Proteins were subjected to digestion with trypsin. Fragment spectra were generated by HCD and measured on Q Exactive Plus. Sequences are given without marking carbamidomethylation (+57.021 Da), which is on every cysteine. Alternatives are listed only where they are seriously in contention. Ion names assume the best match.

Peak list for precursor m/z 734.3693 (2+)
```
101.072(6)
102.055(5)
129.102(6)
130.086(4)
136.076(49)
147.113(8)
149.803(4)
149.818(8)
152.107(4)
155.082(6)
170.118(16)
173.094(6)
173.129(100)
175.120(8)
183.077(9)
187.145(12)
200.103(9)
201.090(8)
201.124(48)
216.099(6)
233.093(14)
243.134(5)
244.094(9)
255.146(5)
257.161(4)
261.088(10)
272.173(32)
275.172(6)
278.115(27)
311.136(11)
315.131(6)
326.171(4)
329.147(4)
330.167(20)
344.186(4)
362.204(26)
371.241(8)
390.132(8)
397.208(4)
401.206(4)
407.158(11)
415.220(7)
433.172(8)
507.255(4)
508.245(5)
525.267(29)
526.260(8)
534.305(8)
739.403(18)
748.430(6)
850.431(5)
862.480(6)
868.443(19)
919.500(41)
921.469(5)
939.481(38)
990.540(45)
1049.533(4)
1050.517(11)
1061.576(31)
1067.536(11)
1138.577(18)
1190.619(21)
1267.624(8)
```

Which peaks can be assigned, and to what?
immonium E at 102.055; immonium Y at 136.076; y1 at 175.120; internal AAG at 200.103; y2-NH3 at 255.146; b2-NH3 at 261.088; y2 at 272.173; b2 at 278.115; internal NEA at 315.131; internal EAAG at 329.147; y3 at 371.241; b3-NH3 at 390.132; b3 at 407.158; y4 at 534.305; y5 at 748.430; y6 at 862.480; y7 at 919.500; y8 at 990.540; y9 at 1061.576; y10 at 1190.619

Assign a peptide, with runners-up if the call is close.
- YNEAAGNK(+86.04)YVPR	90%

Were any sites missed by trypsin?
No missed sites.